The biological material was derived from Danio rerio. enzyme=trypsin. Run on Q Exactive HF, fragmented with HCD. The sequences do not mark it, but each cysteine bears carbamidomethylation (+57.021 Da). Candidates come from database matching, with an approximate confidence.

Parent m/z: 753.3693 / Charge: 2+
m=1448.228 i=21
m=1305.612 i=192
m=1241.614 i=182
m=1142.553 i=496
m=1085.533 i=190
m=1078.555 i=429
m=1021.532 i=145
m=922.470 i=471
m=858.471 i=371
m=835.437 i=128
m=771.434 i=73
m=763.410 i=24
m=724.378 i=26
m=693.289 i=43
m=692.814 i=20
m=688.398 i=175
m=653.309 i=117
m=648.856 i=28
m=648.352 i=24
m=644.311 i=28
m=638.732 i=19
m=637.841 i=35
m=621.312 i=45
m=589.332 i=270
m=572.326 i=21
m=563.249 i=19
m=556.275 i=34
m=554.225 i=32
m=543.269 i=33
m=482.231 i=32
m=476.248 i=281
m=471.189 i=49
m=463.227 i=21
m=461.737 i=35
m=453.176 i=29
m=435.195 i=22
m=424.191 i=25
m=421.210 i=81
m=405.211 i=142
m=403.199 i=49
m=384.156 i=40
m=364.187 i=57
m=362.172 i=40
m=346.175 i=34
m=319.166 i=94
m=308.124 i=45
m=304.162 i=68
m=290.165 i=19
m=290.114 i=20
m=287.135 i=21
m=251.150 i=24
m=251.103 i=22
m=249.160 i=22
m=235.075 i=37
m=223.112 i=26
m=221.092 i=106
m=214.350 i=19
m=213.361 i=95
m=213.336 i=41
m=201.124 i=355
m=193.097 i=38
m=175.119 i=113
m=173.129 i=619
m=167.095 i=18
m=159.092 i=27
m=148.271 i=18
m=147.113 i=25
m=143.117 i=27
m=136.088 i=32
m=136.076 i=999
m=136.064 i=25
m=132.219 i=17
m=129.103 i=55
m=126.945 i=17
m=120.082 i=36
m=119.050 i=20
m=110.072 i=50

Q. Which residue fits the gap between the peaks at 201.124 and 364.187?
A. The peaks are 163.063 apart, matching tyrosine (Y) with residue mass 163.063.

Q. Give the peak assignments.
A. {"y1 +R": 175.119, "y2 +E": 304.162, "y3 +T": 405.211, "y4 +A": 476.248, "y5 +L": 589.332, "y6 +V": 688.398, "y7 +M[Oxidation]": 835.437, "y8 +S": 922.470, "y8(2+)": 461.737, "y9 +Y": 1085.533, "y9(2+)": 543.269, "y10 +G": 1142.553, "y11 +Y": 1305.612, "y11(2+)": 653.309, "b2 +SL": 201.124, "b3 +Y": 364.187, "b4 +G": 421.210, "y2-NH3": 287.135, "y7-CH4SO": 771.434, "y8-CH4SO": 858.471, "y9-CH4SO": 1021.532, "y10-CH4SO": 1078.555, "y11-CH4SO": 1241.614, "y11-CH4SO(2+)": 621.312, "y11-H2O(2+)": 644.311, "b3-H2O": 346.175, "b4-H2O": 403.199, "a2": 173.129, "int(YG-CO)": 193.097, "int(YG)": 221.092, "int(SM[Oxidation])": 235.075, "int(YS)": 251.103, "int(GYS-H2O)": 290.114, "int(GYS)": 308.124, "int(YGY)": 384.156, "int(YGYS)": 471.189, "Imm-Y": 136.076}

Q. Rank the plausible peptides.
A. SLYGYSM[Oxidation]VLATER
Confidence in the match: 0.99